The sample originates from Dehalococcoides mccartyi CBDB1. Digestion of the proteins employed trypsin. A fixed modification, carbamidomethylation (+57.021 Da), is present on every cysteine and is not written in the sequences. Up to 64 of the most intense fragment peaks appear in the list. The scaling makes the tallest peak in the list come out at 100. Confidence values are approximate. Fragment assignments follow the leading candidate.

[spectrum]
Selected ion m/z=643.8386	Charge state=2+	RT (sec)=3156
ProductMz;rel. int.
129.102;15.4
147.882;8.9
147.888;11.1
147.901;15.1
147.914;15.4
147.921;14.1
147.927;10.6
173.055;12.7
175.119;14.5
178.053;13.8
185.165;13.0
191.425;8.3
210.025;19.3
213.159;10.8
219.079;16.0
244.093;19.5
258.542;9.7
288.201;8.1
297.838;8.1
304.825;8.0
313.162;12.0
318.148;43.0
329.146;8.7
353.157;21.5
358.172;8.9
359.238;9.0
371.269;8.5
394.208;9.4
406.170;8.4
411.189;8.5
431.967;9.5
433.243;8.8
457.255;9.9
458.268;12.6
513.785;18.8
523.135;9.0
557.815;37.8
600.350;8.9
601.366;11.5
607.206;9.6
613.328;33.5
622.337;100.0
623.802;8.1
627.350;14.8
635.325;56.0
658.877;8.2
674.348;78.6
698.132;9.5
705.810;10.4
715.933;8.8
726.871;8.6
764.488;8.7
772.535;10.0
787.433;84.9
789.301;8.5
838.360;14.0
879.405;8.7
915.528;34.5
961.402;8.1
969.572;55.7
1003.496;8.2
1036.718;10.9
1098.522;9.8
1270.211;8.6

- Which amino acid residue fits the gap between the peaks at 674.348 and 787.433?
  Gap of 113.085 observed, consistent with residue mass 113.084 for leucine or isoleucine (L/I).

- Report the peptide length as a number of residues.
  It has 11 residues.

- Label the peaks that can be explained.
  175.12 = y(1), 359.24 = y(3), 674.35 = y(6), 787.43 = y(7), 915.53 = y(8), 458.27 = y(8) 2+, 557.82 = y(10) 2+, 173.06 = b(1), 244.09 = b(2), 613.33 = b(5), 513.79 = y(9)-NH3 2+, 635.33 = precursor-NH3 2+

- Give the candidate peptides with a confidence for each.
  [+43.0058]-EAQKLGEEIAR
Confidence: highly likely
Also possible: none in contention

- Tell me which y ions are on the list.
  y1, y3, y6, y7, y8 and y10.